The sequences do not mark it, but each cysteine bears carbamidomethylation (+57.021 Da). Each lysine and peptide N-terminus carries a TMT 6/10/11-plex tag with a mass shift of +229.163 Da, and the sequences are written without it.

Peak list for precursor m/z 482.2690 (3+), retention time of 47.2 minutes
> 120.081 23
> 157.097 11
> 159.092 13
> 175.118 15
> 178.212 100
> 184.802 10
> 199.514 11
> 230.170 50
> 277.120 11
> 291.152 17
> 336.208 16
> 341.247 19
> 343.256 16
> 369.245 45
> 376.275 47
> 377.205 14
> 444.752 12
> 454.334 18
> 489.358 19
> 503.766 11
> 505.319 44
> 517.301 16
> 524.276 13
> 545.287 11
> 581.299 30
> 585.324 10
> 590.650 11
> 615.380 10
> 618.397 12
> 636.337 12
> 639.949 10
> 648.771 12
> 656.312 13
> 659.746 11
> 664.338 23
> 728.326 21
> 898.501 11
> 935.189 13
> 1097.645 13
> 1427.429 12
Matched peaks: Imm-F = 120.08; intact tag = 230.17; y1 = 376.28; b1 = 377.21; y2 = 505.32; b2 = 524.28; b3 = 581.30; y3 = 618.40; b4 = 728.33
Suggested sequence: M[Oxidation]FGM[Oxidation]VLEK [very strong]
Modifications: oxidation on M1 and oxidation on M4; Precursor error: -1.4 ppm; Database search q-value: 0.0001; From protein: Exportin-2 (Cse1l, Q9ERK4); Observed mass: 1443.785 Da

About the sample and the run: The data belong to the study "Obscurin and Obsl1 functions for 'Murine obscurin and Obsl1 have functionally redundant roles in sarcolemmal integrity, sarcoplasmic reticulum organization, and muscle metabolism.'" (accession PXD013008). Species of origin: Mus musculus. Conditions of this sample: run type: fraction series; material: tibialis anterior muscle. Proteolysis was carried out with trypsin. Recorded with HCD fragmentation (instrument: LTQ Orbitrap Elite).